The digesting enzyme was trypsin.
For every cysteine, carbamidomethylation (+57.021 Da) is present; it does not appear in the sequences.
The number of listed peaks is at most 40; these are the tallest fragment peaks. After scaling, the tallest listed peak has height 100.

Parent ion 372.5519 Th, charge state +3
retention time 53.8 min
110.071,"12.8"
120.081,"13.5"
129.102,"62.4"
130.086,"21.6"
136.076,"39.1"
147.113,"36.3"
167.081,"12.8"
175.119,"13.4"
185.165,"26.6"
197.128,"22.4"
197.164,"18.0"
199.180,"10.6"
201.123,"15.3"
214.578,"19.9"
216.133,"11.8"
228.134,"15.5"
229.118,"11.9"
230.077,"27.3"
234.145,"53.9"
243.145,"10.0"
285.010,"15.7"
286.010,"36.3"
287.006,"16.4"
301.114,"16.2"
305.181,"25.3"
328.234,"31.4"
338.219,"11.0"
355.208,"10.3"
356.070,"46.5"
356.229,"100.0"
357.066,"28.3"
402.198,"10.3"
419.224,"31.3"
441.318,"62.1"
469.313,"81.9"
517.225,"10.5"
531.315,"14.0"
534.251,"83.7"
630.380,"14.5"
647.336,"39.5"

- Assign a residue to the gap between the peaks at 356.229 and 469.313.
  For a gap of 113.084, the match is leucine or isoleucine (L/I), with residue mass 113.084.

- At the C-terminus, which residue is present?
  Lysine, written K.

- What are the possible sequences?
  KGGLILDNASK
Estimated probability: 99%

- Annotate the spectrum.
  y1-H2O: 129.102
y1-NH3: 130.086
y1: 147.113
internal LD-CO: 201.123
y2-H2O: 216.133
internal GGL: 228.134
internal LD: 229.118
internal DN: 230.077
y2: 234.145
b3: 243.145
internal DNA: 301.114
y3: 305.181
a4: 328.234
b4-H2O: 338.219
b4: 356.229
y4-NH3: 402.198
y4: 419.224
a5: 441.318
b5: 469.313
y5-NH3: 517.225
y5: 534.251
y6: 647.336

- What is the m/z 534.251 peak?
  The ion y5 gives the peak at m/z 534.251; it corresponds to the last 5 residues (DNASK), charge 1+.